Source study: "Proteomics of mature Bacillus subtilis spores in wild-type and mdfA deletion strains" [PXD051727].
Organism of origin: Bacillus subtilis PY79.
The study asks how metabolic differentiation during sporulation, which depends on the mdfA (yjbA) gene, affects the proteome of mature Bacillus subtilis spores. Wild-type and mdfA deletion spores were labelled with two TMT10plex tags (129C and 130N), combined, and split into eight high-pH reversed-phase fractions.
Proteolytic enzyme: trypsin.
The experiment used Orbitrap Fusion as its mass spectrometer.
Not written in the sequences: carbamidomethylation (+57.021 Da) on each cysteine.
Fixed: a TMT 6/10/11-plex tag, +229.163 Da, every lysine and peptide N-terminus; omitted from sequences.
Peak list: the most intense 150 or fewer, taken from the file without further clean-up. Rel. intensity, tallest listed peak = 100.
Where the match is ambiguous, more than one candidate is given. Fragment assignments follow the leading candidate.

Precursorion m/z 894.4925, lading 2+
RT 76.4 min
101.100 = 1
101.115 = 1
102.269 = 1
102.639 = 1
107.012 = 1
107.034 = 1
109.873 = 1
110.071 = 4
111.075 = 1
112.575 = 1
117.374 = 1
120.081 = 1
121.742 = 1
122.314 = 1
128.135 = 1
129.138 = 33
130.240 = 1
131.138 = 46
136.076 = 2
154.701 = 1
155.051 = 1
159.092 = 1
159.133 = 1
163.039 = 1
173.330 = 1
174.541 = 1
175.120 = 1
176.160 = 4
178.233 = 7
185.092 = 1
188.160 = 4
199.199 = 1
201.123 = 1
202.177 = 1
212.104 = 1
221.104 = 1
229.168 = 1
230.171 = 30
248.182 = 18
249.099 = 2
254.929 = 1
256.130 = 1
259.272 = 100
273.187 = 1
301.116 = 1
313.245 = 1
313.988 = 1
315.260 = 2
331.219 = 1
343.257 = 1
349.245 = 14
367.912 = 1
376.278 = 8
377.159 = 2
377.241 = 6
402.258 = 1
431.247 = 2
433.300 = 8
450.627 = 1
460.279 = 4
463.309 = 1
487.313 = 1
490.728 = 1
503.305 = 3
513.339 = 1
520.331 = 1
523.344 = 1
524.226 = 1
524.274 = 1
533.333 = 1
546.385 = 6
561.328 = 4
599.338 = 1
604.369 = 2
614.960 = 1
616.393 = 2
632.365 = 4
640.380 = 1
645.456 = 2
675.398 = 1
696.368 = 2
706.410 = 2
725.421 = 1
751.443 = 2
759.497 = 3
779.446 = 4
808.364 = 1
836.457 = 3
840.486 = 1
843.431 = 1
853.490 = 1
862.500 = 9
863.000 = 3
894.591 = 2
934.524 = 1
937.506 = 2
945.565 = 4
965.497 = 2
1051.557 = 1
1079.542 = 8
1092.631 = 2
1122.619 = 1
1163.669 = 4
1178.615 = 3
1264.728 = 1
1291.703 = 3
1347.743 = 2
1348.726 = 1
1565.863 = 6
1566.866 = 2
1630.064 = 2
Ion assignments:
- y1 +K, 376.278
- y2 +G, 433.300
- y3 +L, 546.385
- y4 +V, 645.456
- y5 +N, 759.497
- y7 +GE, 945.565
- y8 +F, 1092.631
- y9 +A, 1163.669
- y10 +T, 1264.728
- b1 +F, 377.241
- b2 +M[Oxidation], 524.274
- b4 +TA, 696.368
- b5 +F, 843.431
- b2-CH4SO, 460.279
- b3-CH4SO, 561.328
- b4-CH4SO, 632.365
- b6-CH4SO, 836.457
- b7-CH4SO, 965.497
- b8-CH4SO, 1079.542
- b9-CH4SO, 1178.615
- b10-CH4SO, 1291.703
- b11-CH4SO, 1348.726
- a1, 349.245
- precursor-CH4SO^2, 862.500
- Imm-F, 120.081
- intact tag, 230.171
- reporter, 128.135
- reporter, 129.138
- reporter, 131.138
- precursor-CH4SO^2 M+1, 863.000
Sequence: FM[Oxidation]TAFGENVLGK, probability 99%
PTMs: oxidation on M2
Precursor error: +0.6 ppm
Taxon: Bacillus subtilis
Residues whose order the peaks leave open: G6-E7